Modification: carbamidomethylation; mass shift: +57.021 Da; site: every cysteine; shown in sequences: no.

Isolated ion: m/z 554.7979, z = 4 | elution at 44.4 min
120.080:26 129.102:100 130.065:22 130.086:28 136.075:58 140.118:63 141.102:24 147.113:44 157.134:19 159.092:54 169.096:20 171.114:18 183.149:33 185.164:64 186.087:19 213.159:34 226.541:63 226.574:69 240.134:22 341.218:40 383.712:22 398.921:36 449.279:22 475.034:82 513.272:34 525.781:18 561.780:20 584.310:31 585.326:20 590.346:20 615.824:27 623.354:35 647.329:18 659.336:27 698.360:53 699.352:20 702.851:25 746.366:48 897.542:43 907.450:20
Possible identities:
* RIENANILVANTAMDTDKVK (prob. 0.90)
Monoisotopic mass: 2215.1631 Da
Bond coverage: 7 of 19
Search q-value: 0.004
Protein's organism: Arabidopsis thaliana
Order taken from the database: R1-N4, I7-A10, N11-T12, A13-D15, T16-V19
Labelled peaks:
- 129.102: y1-18
- 130.086: y1-17
- 147.113: y1
- 513.272: b4
- 561.780: y10^2+
- 584.310: b5
- 590.346: y5
- 698.360: b6
- 907.450: y8

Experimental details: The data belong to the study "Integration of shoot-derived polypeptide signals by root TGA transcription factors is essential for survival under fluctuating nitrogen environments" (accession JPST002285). The sample analysed here came from Arabidopsis thaliana. The enzyme used for digestion was trypsin. Fragment spectra were generated by HCD and measured on Orbitrap Exploris 480.